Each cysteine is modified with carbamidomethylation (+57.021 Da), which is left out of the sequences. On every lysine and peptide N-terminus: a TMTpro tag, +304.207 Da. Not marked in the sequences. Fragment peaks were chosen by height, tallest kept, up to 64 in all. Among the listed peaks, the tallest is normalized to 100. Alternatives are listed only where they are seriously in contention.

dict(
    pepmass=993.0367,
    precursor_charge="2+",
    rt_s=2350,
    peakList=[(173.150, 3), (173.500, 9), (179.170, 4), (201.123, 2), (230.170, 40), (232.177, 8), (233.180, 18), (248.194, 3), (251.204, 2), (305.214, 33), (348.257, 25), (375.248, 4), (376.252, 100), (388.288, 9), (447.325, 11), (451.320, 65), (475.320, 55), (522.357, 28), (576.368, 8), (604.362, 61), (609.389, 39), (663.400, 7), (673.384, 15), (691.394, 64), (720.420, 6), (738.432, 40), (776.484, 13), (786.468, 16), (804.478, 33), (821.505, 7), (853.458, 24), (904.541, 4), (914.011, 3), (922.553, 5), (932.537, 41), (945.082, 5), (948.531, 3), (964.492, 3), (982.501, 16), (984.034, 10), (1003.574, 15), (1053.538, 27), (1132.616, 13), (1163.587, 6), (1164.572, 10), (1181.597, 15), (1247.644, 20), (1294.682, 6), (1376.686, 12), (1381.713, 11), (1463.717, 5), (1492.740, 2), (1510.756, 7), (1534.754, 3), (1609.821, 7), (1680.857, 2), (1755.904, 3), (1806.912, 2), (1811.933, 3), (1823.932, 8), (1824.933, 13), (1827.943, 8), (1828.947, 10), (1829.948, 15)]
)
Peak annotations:
mz,ion
451.320,y1
522.357,y2
609.389,y3
738.432,y4
853.458,y5
982.501,y6
1053.538,y7
1181.597,y8
1294.682,y9
1381.713,y10
1510.756,y11
1609.821,y12
376.252,b1
475.320,b2
604.362,b3
691.394,b4
804.478,b5
932.537,b6
1003.574,b7
1132.616,b8
1247.644,b9
1376.686,b10
1463.717,b11
1534.754,b12
720.420,y4-H2O
964.492,y6-H2O
1163.587,y8-H2O
1164.572,y8-NH3
1492.740,y11-H2O
673.384,b4-H2O
786.468,b5-H2O
348.257,a1
447.325,a2
576.368,a3
663.400,a4
776.484,a5
904.541,a6
984.034,parent-H2O²⁺
201.123,SI internal
305.214,intact tag
Best candidate: AVESIQAEDESAK, 99%
Calculated monoisotopic mass: 1984.0610 Da; Share of listed intensity explained: 82%; Cleavages seen: 12 of 12; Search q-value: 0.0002; Residues the ladder does not order: none

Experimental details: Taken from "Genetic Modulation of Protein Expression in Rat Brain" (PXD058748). The sample was sourced from Rattus norvegicus. Sample details: material: whole brain. Cleavage enzyme: trypsin. Fragmentation was carried out by HCD, with Orbitrap Fusion as the instrument.